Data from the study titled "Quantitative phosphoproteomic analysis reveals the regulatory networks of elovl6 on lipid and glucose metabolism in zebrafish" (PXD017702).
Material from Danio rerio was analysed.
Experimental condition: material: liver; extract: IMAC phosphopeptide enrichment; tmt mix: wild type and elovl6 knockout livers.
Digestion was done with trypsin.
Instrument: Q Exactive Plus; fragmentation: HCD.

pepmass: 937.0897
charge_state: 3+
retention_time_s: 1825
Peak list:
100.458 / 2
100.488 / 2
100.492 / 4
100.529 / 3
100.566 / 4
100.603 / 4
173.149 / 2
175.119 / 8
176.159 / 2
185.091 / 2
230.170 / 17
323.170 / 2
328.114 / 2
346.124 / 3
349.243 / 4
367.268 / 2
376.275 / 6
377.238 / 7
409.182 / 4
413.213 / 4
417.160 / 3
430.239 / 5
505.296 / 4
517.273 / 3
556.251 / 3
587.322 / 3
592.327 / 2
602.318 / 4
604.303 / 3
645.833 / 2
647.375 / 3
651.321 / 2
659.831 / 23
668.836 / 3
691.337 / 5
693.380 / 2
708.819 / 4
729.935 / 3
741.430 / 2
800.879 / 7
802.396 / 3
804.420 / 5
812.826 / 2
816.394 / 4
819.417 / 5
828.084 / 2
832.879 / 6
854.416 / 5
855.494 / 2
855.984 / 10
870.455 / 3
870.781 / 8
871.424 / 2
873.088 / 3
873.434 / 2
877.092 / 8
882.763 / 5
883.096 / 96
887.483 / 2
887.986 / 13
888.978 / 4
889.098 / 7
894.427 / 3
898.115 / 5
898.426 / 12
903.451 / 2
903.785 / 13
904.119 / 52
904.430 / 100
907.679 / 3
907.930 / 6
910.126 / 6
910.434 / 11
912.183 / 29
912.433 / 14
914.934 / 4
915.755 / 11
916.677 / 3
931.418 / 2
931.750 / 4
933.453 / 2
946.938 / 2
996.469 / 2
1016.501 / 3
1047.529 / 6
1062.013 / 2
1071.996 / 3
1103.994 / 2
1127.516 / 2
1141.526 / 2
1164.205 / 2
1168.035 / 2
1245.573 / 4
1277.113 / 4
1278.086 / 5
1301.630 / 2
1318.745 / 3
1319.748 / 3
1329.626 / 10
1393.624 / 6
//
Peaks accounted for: y1 at 175.12, cleaved tag at 230.17, a1 at 349.24, b1 at 377.24, y4-NH3 at 413.21, y4 at 430.24, b2 at 505.30, y5 at 517.27, b3 at 592.33, b9-H3PO4^2 at 602.32, y6 at 604.30, b10-H3PO4^2 at 659.83, y7 at 691.34, b4 at 693.38, b10^2 at 708.82, y15-CH4SO^2 at 800.88, y8 at 804.42, b13-H3PO4^2 at 816.39, b6-H3PO4 at 819.42, y15^2 at 832.88, parent-H3PO4^3 at 904.43, y17-CH4SO^2 at 914.93, parent-CH4SO^3 at 915.76, parent-NH3^3 at 931.42, parent-NH3^3 13C at 931.75, y9 at 933.45, y17^2 at 946.94, y10-CH4SO at 1016.50, b8-H3PO4 at 1047.53, y21-H3PO4^2 at 1103.99, b19-H3PO4^2 at 1141.53, y22-H3PO4^2 at 1168.04, y13-CH4SO at 1329.63, y13 at 1393.62
Putative peptide: (+229.16)-FQSTGS(+79.97)LDRDPSEM(+15.99)ELSSSPSAR - high, 90% or (+229.16)-FQST(+79.97)GSLDRDPSEM(+15.99)ELSSSPSAR - very low, 5%
Modified residues: a TMT 6/10/11-plex tag on the N-terminus, phosphorylation on S6 and oxidation on M14
Chemical formula: C109[13C]4H183N31[15N]O47PS
Monoisotopic mass: 2808.2476 Da
Bonds covered: 14 of 22
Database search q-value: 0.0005
From protein: A-kinase anchor protein 13 isoform X1 (akap13, A0A8M3AWE0)
Residues: 2448-2470
Taxon: Danio rerio
Precursor neutral mass: 2808.247 Da
Order not shown by the fragments: G5-S6, L7-D8, R9-D10, P11-M14, P20-A22